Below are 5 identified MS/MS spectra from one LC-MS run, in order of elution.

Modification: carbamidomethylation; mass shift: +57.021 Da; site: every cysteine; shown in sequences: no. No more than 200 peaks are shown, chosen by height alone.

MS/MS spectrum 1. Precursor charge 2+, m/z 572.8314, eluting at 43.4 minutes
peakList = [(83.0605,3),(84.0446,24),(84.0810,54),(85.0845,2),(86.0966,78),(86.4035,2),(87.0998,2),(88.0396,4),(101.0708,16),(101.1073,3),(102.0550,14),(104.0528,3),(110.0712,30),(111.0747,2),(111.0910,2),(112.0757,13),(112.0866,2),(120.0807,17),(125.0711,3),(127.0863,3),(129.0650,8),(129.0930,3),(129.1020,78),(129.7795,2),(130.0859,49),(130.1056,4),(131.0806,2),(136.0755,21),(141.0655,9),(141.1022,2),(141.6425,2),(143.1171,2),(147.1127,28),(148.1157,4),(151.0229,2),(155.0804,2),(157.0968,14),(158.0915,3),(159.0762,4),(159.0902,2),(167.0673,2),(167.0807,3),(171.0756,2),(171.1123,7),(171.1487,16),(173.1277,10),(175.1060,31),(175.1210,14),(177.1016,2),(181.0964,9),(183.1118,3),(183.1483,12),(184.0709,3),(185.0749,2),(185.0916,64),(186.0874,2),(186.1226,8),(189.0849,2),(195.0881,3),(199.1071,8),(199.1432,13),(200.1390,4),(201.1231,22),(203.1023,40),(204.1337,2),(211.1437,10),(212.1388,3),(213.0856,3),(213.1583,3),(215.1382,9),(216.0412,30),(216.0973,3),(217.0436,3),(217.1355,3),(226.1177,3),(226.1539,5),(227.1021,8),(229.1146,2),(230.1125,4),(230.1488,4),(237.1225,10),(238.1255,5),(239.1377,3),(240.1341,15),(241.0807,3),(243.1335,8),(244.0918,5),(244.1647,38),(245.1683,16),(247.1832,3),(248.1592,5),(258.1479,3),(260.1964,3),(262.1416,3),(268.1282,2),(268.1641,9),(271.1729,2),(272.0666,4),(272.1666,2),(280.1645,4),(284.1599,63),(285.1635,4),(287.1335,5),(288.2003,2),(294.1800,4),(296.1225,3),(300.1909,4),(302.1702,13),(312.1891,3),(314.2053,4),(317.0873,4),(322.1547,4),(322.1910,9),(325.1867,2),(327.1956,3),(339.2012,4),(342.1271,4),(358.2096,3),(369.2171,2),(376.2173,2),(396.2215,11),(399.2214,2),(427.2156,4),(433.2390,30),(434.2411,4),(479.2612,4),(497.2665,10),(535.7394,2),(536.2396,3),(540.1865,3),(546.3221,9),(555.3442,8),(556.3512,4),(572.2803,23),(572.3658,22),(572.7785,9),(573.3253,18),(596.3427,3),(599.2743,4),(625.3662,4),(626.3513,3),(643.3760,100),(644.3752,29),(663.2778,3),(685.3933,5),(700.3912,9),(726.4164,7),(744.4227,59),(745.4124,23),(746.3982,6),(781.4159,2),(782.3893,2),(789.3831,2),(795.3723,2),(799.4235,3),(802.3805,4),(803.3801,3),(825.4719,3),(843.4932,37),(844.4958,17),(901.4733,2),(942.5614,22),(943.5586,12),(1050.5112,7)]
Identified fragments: [(147.11, "y1"), (248.16, "y2"), (376.22, "y3"), (433.24, "y4"), (546.32, "y5"), (643.38, "y6"), (322.19, "y6++"), (744.42, "y7"), (843.49, "y8"), (942.56, "y9"), (203.10, "b2"), (302.17, "b3"), (129.10, "y1-H2O"), (130.09, "y1-NH3"), (230.15, "y2-H2O"), (358.21, "y3-H2O"), (625.37, "y6-H2O"), (626.35, "y6-NH3"), (726.42, "y7-H2O"), (185.09, "b2-H2O"), (284.16, "b3-H2O"), (175.11, "a2"), (143.12, "int(IG-CO)"), (158.09, "int(GQ-CO)"), (171.11, "int(IG)"), (171.15, "int(VV-CO)"), (173.13, "int(TV-CO)"), (181.10, "int(TP-H2O)"), (183.11, "int(TV-H2O)"), (183.15, "int(PI-CO)"), (186.09, "int(GQ)"), (199.11, "int(TP)"), (199.14, "int(VV)"), (201.12, "int(TV)"), (211.14, "int(PI)"), (230.11, "int(QT)"), (268.16, "int(PIG)"), (287.13, "int(GQT)"), (294.18, "int(TPI-H2O)"), (300.19, "int(TVV)"), (312.19, "int(TPI)"), (396.22, "int(PIGQ)"), (497.27, "int(PIGQT)"), (84.04, "imm(Q-NH3)"), (84.08, "imm(K-NH3)"), (86.10, "imm(L/I)"), (101.07, "imm(Q)"), (101.11, "imm(K)"), (85.08, "imm(K-NH3) 13C"), (87.10, "imm(L/I) 13C"), (130.11, "y1-H2O 13C"), (148.12, "y1 13C"), (285.16, "b3-H2O 13C"), (434.24, "y4 13C"), (644.38, "y6 13C"), (844.50, "y8 13C"), (943.56, "y9 13C")]
Proposed sequence: TTVVTPIGQTK (99%)
Measured neutral mass: 1143.648 Da

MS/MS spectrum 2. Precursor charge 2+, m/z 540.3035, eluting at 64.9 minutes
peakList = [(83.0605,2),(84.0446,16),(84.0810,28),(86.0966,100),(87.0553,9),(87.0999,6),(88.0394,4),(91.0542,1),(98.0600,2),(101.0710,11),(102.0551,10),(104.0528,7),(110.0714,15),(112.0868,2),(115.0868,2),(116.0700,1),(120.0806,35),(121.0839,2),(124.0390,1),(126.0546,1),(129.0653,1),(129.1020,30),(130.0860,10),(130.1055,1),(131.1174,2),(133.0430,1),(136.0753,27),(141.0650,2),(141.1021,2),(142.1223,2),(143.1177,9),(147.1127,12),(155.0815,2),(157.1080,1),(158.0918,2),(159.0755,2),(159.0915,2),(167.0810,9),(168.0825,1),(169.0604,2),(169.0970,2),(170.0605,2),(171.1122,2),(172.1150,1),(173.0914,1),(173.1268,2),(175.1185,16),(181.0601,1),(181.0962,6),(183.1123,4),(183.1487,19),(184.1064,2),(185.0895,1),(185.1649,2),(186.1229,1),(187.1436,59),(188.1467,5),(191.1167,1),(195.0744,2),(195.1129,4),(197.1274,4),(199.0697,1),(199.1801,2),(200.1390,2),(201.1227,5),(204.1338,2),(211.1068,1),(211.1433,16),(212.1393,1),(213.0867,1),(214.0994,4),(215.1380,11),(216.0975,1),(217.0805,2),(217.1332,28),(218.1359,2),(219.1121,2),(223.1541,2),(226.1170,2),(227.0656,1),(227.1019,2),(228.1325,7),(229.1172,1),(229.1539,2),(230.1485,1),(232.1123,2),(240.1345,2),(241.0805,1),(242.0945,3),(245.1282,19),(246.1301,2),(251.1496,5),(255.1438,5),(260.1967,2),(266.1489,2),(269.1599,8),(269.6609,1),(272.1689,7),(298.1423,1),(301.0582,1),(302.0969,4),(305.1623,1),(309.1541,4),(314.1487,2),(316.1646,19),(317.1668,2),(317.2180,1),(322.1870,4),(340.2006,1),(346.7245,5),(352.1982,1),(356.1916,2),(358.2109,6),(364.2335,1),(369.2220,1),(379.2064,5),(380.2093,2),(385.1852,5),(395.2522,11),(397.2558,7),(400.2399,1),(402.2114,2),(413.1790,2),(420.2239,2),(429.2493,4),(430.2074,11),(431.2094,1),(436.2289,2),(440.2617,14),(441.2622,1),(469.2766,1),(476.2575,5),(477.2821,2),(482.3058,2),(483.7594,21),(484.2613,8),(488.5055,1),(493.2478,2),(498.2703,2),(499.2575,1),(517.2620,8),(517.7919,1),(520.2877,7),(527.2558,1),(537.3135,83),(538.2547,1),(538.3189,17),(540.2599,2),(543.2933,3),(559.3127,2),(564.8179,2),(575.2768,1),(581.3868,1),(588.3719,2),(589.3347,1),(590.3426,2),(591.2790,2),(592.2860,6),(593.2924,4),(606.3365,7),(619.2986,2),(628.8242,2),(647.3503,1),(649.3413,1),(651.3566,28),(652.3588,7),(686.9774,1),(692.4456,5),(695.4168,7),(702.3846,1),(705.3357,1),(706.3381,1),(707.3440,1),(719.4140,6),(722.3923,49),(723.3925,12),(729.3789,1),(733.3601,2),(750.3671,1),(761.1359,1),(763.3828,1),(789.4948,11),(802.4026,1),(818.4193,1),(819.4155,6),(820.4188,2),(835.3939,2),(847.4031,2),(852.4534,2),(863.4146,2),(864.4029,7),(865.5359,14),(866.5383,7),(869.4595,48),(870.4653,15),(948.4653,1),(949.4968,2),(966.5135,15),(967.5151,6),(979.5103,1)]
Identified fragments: [(175.12, "y1"), (272.17, "y2"), (440.26, "y4"), (537.31, "y5"), (269.16, "y5++"), (651.36, "y6"), (722.39, "y7"), (869.46, "y8"), (966.51, "y9"), (483.76, "y9++"), (211.14, "b2"), (358.21, "b3"), (429.25, "b4"), (543.29, "b5"), (157.11, "y1-H2O"), (158.09, "y1-NH3"), (255.14, "y2-NH3"), (520.29, "y5-NH3"), (340.20, "b3-H2O"), (183.15, "a2"), (141.10, "int(PA-CO)"), (169.10, "int(PA)"), (191.12, "int(FA-CO)"), (195.11, "int(PP)"), (217.13, "int(PF-CO)"), (219.11, "int(FA)"), (245.13, "int(PF)"), (266.15, "int(PPA)"), (309.15, "int(NPP)"), (316.16, "int(PFA)"), (430.21, "int(PFAN)"), (527.26, "int(PFANP)"), (86.10, "imm(L/I)"), (87.06, "imm(N)"), (112.09, "imm(R-NH3)"), (120.08, "imm(F)"), (87.10, "imm(L/I) 13C"), (121.08, "imm(F) 13C"), (218.14, "int(PF-CO) 13C"), (246.13, "int(PF) 13C"), (269.66, "y5++ 13C"), (317.17, "int(PFA) 13C"), (431.21, "int(PFAN) 13C"), (441.26, "y4 13C"), (484.26, "y9++ 13C"), (538.32, "y5 13C"), (652.36, "y6 13C"), (723.39, "y7 13C"), (870.47, "y8 13C"), (967.52, "y9 13C")]
Proposed sequence: LPFANPPAPR (99%)
Measured neutral mass: 1078.592 Da

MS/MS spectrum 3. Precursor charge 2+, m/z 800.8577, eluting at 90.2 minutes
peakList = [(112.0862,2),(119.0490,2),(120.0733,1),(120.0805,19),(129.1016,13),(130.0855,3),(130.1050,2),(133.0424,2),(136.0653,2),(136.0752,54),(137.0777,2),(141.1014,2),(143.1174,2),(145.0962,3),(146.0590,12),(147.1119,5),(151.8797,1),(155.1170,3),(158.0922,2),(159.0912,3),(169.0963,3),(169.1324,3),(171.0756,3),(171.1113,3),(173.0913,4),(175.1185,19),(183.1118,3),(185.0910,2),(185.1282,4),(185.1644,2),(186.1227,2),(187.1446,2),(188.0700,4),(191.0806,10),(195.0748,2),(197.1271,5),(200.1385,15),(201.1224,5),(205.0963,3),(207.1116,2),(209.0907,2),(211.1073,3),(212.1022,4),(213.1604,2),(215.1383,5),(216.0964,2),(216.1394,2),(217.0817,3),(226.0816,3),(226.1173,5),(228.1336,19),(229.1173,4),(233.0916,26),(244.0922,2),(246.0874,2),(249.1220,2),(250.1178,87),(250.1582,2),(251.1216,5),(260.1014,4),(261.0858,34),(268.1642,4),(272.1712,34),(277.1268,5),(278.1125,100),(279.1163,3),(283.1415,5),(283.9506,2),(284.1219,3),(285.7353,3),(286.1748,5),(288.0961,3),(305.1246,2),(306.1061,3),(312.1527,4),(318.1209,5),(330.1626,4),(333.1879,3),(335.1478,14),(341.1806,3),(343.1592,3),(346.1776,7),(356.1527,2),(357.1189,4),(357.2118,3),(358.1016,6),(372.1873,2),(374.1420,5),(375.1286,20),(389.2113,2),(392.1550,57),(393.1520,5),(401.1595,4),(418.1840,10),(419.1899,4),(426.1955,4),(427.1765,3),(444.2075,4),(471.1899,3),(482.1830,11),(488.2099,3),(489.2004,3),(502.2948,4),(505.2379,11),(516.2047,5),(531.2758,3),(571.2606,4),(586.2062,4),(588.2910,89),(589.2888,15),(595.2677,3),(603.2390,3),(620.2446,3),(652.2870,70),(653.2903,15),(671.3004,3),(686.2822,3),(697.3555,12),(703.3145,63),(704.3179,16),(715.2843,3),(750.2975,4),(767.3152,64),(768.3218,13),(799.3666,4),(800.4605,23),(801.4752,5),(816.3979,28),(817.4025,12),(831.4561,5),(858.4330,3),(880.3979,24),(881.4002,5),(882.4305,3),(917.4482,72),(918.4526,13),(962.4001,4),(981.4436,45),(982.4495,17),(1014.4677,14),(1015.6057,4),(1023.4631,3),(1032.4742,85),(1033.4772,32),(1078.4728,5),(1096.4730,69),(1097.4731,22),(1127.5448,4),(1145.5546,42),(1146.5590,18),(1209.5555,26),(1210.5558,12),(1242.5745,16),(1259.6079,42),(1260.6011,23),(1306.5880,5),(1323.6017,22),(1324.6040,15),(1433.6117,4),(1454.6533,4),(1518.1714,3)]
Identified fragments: [(175.12, "y1"), (335.15, "y2"), (482.18, "y3"), (595.27, "y4"), (652.29, "y5"), (767.32, "y6"), (880.40, "y7"), (981.44, "y8"), (1096.47, "y9"), (1209.56, "y10"), (1323.60, "y11"), (278.11, "b2"), (392.16, "b3"), (505.24, "b4"), (158.09, "y1-NH3"), (318.12, "y2-NH3"), (418.18, "y3-CH4SO"), (588.29, "y5-CH4SO"), (703.31, "y6-CH4SO"), (816.40, "y7-CH4SO"), (917.45, "y8-CH4SO"), (1032.47, "y9-CH4SO"), (1145.55, "y10-CH4SO"), (1259.61, "y11-CH4SO"), (260.10, "b2-H2O"), (261.09, "b2-NH3"), (374.14, "b3-H2O"), (375.13, "b3-NH3"), (488.21, "b4-NH3"), (603.24, "b5-NH3"), (250.12, "a2"), (143.12, "int(GL-CO)"), (171.11, "int(GL)"), (187.14, "int(TI-CO)"), (197.13, "int(TI-H2O)"), (200.14, "int(NL-CO)"), (201.12, "int(LD-CO)"), (215.14, "int(TI)"), (217.08, "int(DT)"), (228.13, "int(NL)"), (229.12, "int(LD)"), (312.15, "int(LDT-H2O)"), (330.16, "int(LDT)"), (343.16, "int(NLD)"), (444.21, "int(NLDT)"), (112.09, "imm(R-NH3)"), (133.04, "imm(C(cam))"), (136.08, "imm(Y)"), (137.08, "imm(Y) 13C"), (216.14, "int(TI) 13C"), (251.12, "a2 13C"), (279.12, "b2 13C"), (419.19, "y3-CH4SO 13C"), (589.29, "y5-CH4SO 13C"), (653.29, "y5 13C"), (704.32, "y6-CH4SO 13C"), (768.32, "y6 13C"), (817.40, "y7-CH4SO 13C"), (881.40, "y7 13C"), (918.45, "y8-CH4SO 13C"), (982.45, "y8 13C"), (1033.48, "y9-CH4SO 13C"), (1097.47, "y9 13C"), (1146.56, "y10-CH4SO 13C"), (1210.56, "y10 13C"), (1260.60, "y11-CH4SO 13C"), (1324.60, "y11 13C")]
Proposed sequence: NYNLDTIDGLM(+15.99)CR (99%)
Measured neutral mass: 1599.701 Da

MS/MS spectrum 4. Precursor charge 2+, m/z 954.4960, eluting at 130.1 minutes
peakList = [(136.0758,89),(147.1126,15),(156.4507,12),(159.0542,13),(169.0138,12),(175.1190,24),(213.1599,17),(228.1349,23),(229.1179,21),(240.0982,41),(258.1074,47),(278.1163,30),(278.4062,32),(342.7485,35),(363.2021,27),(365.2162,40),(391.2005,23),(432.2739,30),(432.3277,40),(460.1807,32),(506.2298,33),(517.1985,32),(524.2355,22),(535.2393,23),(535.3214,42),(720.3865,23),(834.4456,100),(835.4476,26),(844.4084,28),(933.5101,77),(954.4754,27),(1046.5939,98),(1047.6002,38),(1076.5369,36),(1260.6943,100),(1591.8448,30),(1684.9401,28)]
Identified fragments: [(147.11, "y1"), (365.22, "y3"), (535.32, "y5"), (834.45, "y8"), (933.51, "y9"), (1046.59, "y10"), (1260.69, "y12"), (258.11, "b2"), (240.10, "b2-H2O"), (460.18, "b4-H2O"), (517.20, "b5-H2O"), (213.16, "int(VL)"), (228.13, "int(GGI)"), (229.12, "int(ID)"), (136.08, "imm(Y)"), (835.45, "y8 13C"), (1047.60, "y10 13C")]
Proposed sequence: EQYGGIDVLVNNAGIAFK (90%)
Measured neutral mass: 1906.977 Da

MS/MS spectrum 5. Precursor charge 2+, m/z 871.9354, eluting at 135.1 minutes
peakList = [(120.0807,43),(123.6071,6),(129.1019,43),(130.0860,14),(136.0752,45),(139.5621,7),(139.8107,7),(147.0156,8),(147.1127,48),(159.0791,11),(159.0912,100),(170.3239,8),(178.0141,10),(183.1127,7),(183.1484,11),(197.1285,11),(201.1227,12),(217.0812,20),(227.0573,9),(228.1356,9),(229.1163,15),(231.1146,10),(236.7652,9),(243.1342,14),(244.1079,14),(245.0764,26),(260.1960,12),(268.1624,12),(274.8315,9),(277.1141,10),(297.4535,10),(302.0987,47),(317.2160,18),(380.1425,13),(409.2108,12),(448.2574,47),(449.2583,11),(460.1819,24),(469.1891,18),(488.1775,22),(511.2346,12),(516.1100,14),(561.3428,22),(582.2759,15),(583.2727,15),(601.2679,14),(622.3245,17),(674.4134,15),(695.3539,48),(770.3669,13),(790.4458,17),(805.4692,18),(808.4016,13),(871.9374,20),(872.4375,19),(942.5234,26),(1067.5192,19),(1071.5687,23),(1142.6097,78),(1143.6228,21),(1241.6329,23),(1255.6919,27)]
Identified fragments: [(147.11, "y1"), (260.20, "y2"), (317.22, "y3"), (448.26, "y4"), (561.34, "y5"), (805.47, "y7"), (942.52, "y8"), (1071.57, "y9"), (1142.61, "y10"), (1255.69, "y11"), (245.08, "b2"), (302.10, "b3"), (488.18, "b4"), (601.27, "b5"), (129.10, "y1-H2O"), (130.09, "y1-NH3"), (217.08, "a2"), (460.18, "a4"), (871.94, "prec++"), (244.11, "int(GW)"), (469.19, "int(AEHM)"), (511.23, "int(EHML)"), (159.09, "imm(W)"), (449.26, "y4 13C"), (872.44, "prec++ 13C"), (1143.62, "y10 13C")]
Proposed sequence: DEGWLAEHMLIMGLK (99%)
Measured neutral mass: 1741.856 Da

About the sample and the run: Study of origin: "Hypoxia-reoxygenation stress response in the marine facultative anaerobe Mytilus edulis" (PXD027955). The sample is from Mytilus edulis. The sample: material: digestive gland mitochondria; extract: phosphoprotein enrichment; treatment: hypoxia-reoxygenation (10 min anoxia, 15 min reoxygenation). Cleavage enzyme: trypsin. Acquired on Q Exactive.